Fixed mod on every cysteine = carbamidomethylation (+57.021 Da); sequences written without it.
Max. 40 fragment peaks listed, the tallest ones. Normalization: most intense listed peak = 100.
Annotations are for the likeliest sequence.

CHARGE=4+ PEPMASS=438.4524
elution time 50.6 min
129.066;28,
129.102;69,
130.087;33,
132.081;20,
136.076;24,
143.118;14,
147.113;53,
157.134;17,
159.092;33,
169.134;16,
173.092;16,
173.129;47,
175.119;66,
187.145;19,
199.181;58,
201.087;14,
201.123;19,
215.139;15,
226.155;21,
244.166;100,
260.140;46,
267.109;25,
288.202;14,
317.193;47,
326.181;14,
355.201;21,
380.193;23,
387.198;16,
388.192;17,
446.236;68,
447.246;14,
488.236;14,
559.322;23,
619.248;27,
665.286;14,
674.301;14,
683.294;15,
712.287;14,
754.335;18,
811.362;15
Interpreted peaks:
- y1-H2O, 129.102
- y1-NH3, 130.087
- y1, 147.113
- imm(W), 159.092
- a2, 199.181
- y2-H2O, 226.155
- y2, 244.166
- y3-H2O, 355.201
- y4, 488.236
- y10 2+, 619.248
- y6, 674.301
- y11 2+, 712.287
- y7, 811.362
Matches:
- IITWCEHHADDEPK (very strong, 99%)
Mods: only the fixed ones
Formula: C76H111N21O25S
Monoisotopic mass: 1749.7781 Da
Precursor error: +1.4 ppm
Bonds covered: 7 of 13
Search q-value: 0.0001
Measured neutral mass: 1749.780 Da
Further peaks fit a co-eluting peptide: EHLSSEALEAAR (3+, m/z 438.22): y1 175.119, b2 267.109, y3 317.193, b3 380.193, y4 446.236, y5 559.322, b7 754.335

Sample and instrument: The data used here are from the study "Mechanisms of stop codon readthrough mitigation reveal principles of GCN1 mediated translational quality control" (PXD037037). The study covers Caenorhabditis elegans and Homo sapiens. Worm lysates were used for GFP-Trap or UV-crosslinked biotinylated-probe mRNA pull-down. Bound proteins were digested on-bead with the iST kit (trypsin) and measured label-free on a Q Exactive HF. Protein cleavage by trypsin. MS2 spectra: HCD, acquired on Q Exactive HF.